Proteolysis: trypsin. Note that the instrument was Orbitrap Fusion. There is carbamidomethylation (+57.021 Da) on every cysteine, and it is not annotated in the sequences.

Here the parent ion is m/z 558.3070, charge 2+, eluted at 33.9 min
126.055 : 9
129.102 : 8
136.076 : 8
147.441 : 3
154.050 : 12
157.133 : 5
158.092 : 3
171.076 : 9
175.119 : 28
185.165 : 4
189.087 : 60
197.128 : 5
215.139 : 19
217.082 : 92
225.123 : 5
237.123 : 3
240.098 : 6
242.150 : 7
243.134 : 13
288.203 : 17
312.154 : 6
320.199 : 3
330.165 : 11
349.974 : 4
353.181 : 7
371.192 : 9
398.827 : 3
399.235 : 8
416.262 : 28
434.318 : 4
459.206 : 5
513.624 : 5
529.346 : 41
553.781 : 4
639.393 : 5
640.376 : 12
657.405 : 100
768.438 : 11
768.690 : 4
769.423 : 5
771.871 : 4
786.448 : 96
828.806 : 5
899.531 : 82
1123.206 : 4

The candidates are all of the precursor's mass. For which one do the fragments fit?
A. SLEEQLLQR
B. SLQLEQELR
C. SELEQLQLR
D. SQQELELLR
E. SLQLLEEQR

C. Matched b and y ions per candidate: 7 for A, 2 for B, 10 for C, 2 for D and 1 for E.

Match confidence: secure
Peak assignments:
ion	m/z
y1	175.119
y2	288.203
y3	416.262
y4	529.346
y5	657.405
y6	786.448
y7	899.531
b2	217.082
b3	330.165
b4	459.206
y1-NH3	158.092
y3-NH3	399.235
y5-NH3	640.376
y6-H2O	768.438
y6-NH3	769.423
b3-H2O	312.154
a2	189.087
int EL-CO	215.139
int EL-H2O	225.123
int QL	242.150
int EL	243.134
int LEQ-H2O	353.181
int LEQ	371.192